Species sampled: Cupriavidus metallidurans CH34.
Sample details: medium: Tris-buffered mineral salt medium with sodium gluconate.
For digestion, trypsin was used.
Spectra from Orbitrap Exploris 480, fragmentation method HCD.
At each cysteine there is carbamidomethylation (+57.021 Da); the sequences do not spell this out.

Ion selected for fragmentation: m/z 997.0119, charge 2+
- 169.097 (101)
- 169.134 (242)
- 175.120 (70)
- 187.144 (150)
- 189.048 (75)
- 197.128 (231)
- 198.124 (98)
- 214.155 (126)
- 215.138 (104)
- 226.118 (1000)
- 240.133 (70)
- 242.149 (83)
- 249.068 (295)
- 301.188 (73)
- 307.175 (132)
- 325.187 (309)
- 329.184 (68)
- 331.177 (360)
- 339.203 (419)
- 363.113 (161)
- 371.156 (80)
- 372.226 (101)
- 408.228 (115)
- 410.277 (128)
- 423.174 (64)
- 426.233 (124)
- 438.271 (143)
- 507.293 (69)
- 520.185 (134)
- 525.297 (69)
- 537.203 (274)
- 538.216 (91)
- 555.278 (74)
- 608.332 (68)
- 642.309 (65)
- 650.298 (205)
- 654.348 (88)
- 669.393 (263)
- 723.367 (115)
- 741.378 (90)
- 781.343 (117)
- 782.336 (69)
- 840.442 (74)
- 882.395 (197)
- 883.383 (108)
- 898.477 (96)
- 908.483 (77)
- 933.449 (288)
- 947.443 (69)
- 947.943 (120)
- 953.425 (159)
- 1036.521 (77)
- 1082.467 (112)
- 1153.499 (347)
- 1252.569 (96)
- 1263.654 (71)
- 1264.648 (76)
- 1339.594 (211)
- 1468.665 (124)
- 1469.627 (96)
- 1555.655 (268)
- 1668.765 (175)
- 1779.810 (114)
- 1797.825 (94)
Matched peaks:
  908.483 y(8)
  1036.521 y(9)
  1263.654 y(11)
  215.138 b(2)
  197.128 b(2)-H2O
  187.144 a(2)
  1264.648 y(11) 13C
Best match: TLSEEGINIQMISTSEIK
Est. probability: 0.60
Precursor neutral mass: 1992.009 Da